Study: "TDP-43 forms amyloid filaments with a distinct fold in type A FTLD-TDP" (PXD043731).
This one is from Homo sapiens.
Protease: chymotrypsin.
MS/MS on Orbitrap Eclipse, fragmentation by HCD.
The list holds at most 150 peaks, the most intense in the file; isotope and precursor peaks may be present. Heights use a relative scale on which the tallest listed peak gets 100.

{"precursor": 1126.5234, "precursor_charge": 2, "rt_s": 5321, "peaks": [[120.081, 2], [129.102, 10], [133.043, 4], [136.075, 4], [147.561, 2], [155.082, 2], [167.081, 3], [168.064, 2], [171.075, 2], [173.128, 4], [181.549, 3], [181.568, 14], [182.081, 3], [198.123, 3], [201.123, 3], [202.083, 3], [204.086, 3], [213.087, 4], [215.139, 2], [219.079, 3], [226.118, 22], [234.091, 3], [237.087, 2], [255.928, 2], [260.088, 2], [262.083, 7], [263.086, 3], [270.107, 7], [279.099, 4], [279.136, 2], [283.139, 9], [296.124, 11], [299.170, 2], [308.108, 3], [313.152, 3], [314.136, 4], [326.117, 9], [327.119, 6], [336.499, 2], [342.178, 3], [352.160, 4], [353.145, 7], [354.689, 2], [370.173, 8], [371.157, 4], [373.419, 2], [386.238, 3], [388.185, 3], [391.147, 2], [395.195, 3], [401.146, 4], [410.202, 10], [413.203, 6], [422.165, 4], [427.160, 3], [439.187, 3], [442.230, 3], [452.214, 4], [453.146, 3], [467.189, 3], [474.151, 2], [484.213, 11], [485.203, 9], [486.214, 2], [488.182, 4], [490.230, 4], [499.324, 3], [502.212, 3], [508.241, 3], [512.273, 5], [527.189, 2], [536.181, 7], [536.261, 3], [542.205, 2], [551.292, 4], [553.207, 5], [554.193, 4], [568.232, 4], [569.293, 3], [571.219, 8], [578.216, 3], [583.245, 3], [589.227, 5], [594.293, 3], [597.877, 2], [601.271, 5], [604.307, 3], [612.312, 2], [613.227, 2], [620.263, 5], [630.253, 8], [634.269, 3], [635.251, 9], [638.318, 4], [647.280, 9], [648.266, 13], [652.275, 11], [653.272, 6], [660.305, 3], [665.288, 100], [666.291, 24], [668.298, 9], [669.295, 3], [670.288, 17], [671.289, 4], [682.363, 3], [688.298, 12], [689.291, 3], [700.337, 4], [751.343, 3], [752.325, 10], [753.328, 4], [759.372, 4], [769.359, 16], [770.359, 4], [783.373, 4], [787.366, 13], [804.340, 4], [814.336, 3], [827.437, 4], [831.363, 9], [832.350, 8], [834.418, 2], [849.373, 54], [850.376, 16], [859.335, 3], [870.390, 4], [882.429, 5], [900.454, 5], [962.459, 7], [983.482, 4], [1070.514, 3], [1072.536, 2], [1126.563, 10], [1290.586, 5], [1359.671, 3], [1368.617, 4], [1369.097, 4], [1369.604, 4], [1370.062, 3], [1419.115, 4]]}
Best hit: SMGPDTVVITSSDLPSPQGSNY
Confidence in the match: almost certain
Runners-up: nothing close
Mods: none; Matched intensity: 60%; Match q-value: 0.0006; Protein: Pyridoxal kinase (PDXK, O00764); Protein's organism: Homo sapiens; Observed mass: 2251.032 Da; Specificity: one end was not made by the enzyme; Order not fixed by the main ion series: S1-M2, G3-D5, T10-D13, Q18-S20
Identified fragments:
mz,ion
182.081,y1+
296.124,y2+
568.232,y5+
665.288,y6+
752.325,y7+
849.373,y8+
962.459,y9+
219.079,b2+
488.182,b5+
589.227,b6+
688.298,b7+
787.366,b8+
900.454,b9+
1290.586,b13+
279.099,y2-NH3+
422.165,y4-H2O+
647.280,y6-H2O+
648.266,y6-NH3+
831.363,y8-H2O+
832.350,y8-NH3+
571.219,b6-H2O+
670.288,b7-H2O+
769.359,b8-H2O+
882.429,b9-H2O+
983.482,b10-H2O+
1070.514,b11-H2O+
660.305,a7+
759.372,a8+
155.082,internal-GP
173.128,internal-TV-CO
198.123,internal-PQ-CO
201.123,internal-TV
202.083,internal-SN
213.087,internal-PD
215.139,internal-IT
226.118,internal-PQ
270.107,internal-GPD
283.139,internal-PQG
313.152,internal-SPQ
314.136,internal-PDT
370.173,internal-SPQG
371.157,internal-GPDT
391.147,internal-TSSD
401.146,internal-MGPD
410.202,internal-PSPQ
413.203,internal-PDTV
484.213,internal-PQGSN
512.273,internal-PDTVV
136.075,immonium Y
666.291,y6+ iso1
671.289,b7-H2O+ iso1
753.328,y7+ iso1
770.359,b8-H2O+ iso1
850.376,y8+ iso1